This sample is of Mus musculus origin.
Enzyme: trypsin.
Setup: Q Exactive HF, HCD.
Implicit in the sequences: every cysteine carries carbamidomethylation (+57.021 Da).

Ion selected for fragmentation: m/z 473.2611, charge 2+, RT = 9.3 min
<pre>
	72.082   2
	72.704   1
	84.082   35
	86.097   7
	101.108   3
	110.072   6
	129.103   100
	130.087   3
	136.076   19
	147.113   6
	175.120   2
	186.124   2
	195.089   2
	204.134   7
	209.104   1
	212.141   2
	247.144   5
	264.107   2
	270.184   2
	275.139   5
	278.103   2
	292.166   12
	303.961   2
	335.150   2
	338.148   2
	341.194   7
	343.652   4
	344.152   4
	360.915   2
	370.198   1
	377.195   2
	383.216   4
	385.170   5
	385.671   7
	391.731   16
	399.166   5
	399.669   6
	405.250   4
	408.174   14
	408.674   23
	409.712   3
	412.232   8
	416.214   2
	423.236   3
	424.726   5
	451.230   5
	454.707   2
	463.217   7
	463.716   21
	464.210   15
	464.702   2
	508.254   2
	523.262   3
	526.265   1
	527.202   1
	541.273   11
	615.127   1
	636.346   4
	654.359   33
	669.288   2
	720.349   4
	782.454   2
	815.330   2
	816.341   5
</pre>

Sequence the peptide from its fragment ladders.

For the precursor at m/z 473.2611 in charge state 2+, the neutral mass is 944.508 Da.

Stepping through the y ions from the C-terminus, beginning from water plus a proton (19.018):
y1 147.113: +128.095 = K
y2 204.134: +57.021 = G
y3 341.194: +137.060 = H
y4 412.232: +71.038 = A
y5 541.273: +129.041 = E
y6 654.359: +113.086 = L/I
y7 782.454: +128.095 = K
Beyond the last y ion, up to the whole peptide (MH+): 163.06 = Y

We read the b series from the N-terminus, starting from a proton (1.007):
b2 292.166: +291.159 = a gap that could be K + Y
b3 405.250: +113.084 = L/I

So the match is YKIEAHGK, and its mass works out to 944.508 Da. The ladders do not distinguish L from I.

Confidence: firm
Ions assigned:
- 84.082: imm K-NH3
- 86.097: imm L/I
- 101.108: imm K
- 110.072: imm H
- 129.103: y1-H2O
- 130.087: y1-NH3
- 136.076: imm Y
- 147.113: y1
- 186.124: y2-H2O
- 204.134: y2
- 275.139: b2-NH3
- 292.166: b2
- 338.148: internal-EAH
- 341.194: y3
- 383.216: y7-NH3^2
- 391.731: y7^2
- 405.250: b3
- 412.232: y4
- 451.230: internal-IEAH
- 523.262: y5-H2O
- 541.273: y5
- 636.346: y6-H2O
- 654.359: y6
- 782.454: y7